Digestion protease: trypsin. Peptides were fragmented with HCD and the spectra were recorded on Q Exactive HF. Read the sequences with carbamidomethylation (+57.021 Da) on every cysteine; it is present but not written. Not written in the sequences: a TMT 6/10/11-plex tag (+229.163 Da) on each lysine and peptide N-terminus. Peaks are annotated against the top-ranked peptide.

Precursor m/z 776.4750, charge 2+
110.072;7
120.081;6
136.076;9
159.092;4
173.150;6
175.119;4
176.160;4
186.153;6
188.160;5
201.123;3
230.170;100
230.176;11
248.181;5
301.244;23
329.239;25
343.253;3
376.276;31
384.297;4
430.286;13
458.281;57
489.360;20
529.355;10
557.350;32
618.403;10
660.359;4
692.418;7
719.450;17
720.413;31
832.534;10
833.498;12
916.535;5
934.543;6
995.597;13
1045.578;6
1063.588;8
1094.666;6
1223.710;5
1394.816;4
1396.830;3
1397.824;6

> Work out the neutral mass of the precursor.
Mass (neutral) 1550.935 Da, computed as (m/z − 1.00728) × 2.

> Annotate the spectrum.
y1+ (376.28) | y2+ (489.36) | y3+ (618.40) | y4+ (719.45) | y5+ (832.53) | y6+ (995.60) | y7+ (1094.67) | y8+ (1223.71) | b1+ (329.24) | b2+ (458.28) | b3+ (557.35) | b4+ (720.41) | b5+ (833.50) | b6+ (934.54) | b7+ (1063.59) | b6-H2O+ (916.54) | b7-H2O+ (1045.58) | a1+ (301.24) | a2+ (430.29) | a3+ (529.36) | a4+ (692.42) | immonium Y (136.08) | cleaved tag (230.17)

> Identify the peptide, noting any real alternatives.
VEVYLTELK, 0.99

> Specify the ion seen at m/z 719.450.
m/z 719.450 is assigned as y4+, that is, the last 4 residues (TELK), charge 1+.

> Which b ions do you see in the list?
b1, b2, b3, b4, b5, b6 and b7.

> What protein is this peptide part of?
Ubiquitin carboxyl-terminal hydrolase 15 (USP15, Q9Y4E8), residues 129 to 137.

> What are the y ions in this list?
y1, y2, y3, y4, y5, y6, y7 and y8.